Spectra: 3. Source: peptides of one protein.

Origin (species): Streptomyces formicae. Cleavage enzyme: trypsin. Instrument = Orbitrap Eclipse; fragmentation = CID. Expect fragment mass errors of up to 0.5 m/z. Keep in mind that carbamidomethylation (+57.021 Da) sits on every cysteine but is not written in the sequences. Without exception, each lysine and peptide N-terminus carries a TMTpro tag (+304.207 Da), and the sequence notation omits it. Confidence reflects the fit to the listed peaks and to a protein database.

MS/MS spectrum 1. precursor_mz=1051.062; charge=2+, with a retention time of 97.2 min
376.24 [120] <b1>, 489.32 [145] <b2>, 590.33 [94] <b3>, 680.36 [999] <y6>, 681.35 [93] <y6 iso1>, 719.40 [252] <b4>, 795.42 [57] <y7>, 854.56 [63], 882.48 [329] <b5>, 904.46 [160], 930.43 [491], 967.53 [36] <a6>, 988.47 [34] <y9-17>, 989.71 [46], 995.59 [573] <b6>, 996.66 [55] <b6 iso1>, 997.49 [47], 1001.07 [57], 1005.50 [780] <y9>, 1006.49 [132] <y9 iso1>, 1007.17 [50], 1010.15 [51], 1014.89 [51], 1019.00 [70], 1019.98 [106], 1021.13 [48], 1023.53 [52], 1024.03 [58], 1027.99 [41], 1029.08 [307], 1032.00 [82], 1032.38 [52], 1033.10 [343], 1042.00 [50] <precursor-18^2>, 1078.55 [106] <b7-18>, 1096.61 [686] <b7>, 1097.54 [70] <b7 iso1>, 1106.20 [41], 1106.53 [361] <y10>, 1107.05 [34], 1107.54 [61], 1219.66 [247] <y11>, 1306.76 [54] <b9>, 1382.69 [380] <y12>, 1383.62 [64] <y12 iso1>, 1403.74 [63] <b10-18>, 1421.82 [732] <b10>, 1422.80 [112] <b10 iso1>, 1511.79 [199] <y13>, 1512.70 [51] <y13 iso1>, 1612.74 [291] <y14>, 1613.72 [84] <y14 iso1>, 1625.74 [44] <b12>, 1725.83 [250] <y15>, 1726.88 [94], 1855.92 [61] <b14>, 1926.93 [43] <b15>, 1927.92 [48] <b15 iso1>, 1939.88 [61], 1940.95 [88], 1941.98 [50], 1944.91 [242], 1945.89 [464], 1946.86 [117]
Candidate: ALTEYLTPLDGFTEAR
Confidence in the match: 0.99

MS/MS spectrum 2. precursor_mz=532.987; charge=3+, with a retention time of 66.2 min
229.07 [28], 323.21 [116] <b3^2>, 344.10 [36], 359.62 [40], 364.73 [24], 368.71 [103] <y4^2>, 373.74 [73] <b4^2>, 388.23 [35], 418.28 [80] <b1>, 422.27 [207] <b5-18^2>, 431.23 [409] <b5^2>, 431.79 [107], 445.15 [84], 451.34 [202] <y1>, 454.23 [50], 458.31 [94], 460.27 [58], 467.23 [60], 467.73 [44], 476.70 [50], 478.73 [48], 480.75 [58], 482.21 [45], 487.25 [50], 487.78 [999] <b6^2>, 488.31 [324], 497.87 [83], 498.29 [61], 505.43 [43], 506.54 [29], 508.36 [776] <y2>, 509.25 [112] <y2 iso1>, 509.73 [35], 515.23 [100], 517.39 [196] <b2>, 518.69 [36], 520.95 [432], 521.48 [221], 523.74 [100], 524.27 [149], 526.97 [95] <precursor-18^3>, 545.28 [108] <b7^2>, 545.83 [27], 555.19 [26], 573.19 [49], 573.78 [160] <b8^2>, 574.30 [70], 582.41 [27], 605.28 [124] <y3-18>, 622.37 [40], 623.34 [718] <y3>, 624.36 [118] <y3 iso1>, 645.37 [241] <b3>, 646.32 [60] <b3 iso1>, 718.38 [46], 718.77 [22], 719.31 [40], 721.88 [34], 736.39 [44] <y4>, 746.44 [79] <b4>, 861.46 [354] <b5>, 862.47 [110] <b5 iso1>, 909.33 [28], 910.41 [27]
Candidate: LVQTDLDGK
Confidence in the match: 0.99

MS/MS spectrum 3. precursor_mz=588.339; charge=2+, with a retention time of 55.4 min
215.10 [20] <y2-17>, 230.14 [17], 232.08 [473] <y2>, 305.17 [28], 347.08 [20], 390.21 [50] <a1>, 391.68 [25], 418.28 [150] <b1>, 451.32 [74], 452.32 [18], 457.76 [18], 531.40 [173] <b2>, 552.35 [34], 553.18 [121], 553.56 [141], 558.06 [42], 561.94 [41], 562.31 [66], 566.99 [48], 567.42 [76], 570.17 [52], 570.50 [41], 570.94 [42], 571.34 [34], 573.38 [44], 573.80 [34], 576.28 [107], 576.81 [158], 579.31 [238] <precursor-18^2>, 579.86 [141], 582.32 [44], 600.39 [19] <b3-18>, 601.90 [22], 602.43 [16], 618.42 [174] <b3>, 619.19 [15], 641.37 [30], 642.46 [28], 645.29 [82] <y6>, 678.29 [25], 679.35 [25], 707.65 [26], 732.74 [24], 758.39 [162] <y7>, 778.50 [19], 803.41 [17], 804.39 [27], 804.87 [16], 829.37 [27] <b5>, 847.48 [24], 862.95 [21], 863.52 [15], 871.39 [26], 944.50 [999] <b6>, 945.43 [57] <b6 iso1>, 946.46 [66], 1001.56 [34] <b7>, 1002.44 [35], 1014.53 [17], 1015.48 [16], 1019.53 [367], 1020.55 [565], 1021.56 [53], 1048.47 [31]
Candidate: LLSPNDGR
Confidence in the match: 0.99

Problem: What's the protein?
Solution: Zinc metalloproteinase / aureolysin (KY5_6977c, A0A291QKM1).

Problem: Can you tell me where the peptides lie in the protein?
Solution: ALTEYLTPLDGFTEAR (571-586), LLSPNDGR (676-683), LVQTDLDGK (898-906).

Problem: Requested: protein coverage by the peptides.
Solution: Together they cover 33 out of 951 residues (3%).